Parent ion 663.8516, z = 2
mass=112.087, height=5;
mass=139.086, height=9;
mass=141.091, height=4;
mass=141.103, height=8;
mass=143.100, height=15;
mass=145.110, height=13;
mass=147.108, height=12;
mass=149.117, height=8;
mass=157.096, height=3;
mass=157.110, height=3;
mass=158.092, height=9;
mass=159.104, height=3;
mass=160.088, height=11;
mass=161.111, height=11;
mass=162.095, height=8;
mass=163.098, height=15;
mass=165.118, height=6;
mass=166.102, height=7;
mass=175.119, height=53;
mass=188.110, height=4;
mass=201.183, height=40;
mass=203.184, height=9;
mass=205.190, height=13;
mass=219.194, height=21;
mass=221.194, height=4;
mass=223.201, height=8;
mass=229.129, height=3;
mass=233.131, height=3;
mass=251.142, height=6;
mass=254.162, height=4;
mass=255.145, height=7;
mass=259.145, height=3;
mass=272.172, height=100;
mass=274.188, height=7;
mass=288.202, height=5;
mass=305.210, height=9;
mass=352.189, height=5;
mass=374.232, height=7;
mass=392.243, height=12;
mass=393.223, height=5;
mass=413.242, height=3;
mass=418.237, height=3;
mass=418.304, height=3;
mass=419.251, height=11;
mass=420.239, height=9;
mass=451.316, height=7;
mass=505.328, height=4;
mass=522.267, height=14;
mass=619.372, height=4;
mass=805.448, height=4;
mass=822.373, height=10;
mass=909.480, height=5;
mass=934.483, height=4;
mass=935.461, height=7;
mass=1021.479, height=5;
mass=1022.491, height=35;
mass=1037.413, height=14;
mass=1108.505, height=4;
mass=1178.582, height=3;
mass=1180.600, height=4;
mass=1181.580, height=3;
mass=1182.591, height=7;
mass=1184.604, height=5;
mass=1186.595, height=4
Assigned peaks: y1 at 175.119, y3 at 393.223, y4 at 522.267, y7 at 822.373, y8 at 935.461, b1 at 392.243, b2 at 505.328, b5 at 805.448, b6 at 934.483, y1-18 at 157.110, y1-17 at 158.092, y2-17 at 229.129, immonium R-17 at 112.087, tag ion at 305.210
Leading candidate: [iTRAQ8plex]-SIGQDEFAR (99%)
Calculated mass: 1325.6882 Da | Precursor error: +0.3 ppm | Explained intensity: 22% | Bonds covered: 5 of 8 | Observed mass: 1325.689 Da | Residues the ladder does not order: G3-D5, F7-A8

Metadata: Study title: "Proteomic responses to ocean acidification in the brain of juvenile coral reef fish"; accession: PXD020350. The sample originates from Acanthochromis polyacanthus. Experimental condition: material: whole brain; time: juvenile, 5 weeks old; extract: protein, tryptic peptides, SCX fractionated; mixed channels: control and elevated CO2 (short-term, long-term, inter-generational) for sensitive and tolerant parental phenotypes. The digest was prepared with trypsin. Measurements were performed with Q Exactive HF as the instrument.